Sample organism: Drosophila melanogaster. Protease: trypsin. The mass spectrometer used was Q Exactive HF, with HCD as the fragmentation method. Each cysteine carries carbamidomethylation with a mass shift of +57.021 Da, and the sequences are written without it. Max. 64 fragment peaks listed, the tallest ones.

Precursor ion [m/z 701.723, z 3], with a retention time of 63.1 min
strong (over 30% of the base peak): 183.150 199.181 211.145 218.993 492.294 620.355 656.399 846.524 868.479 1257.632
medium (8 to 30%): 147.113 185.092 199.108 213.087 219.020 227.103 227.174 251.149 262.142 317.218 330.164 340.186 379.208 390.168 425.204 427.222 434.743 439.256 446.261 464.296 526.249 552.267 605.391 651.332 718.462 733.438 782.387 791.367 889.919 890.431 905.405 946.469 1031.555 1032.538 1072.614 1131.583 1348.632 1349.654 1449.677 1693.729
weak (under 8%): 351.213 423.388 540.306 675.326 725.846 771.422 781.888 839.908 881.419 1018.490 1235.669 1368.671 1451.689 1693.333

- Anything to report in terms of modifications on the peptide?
  No modification to report.

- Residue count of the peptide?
  The peptide has 19 residues.

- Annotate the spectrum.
  y1 (147.113) | y3 (317.218) | y4 (446.261) | y6 (656.399) | y7 (771.422) | y8 (868.479) | y8++ (434.743) | y9 (1031.555) | y11 (1257.632) | b2 (227.174) | b7 (718.462) | b8 (846.524) | b10 (1072.614) | b11 (1235.669) | y12-NH3 (1368.671) | a2 (199.181) | int. PIE (340.186) | int. HLQ (379.208) | int. PEY (390.168) | int. PIEV (439.256) | int. LHLQ (492.294) | int. PDPIE (552.267) | int. PDPIEV (651.332)

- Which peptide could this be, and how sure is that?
  LLGALHLQPEYPDPIEVAK (confidence 0.98)
Another precursor seems to contribute: LPLTDLTGCLINHQTYDK (3+, m/z 701.36): b2 (211.145) | y2 (262.142) | y3 (425.204) | y4 (526.249) | b5 (540.306) | y6 (791.367) | y8 (1018.490) | y9 (1131.583) | y11 (1348.632) | y12 (1449.677)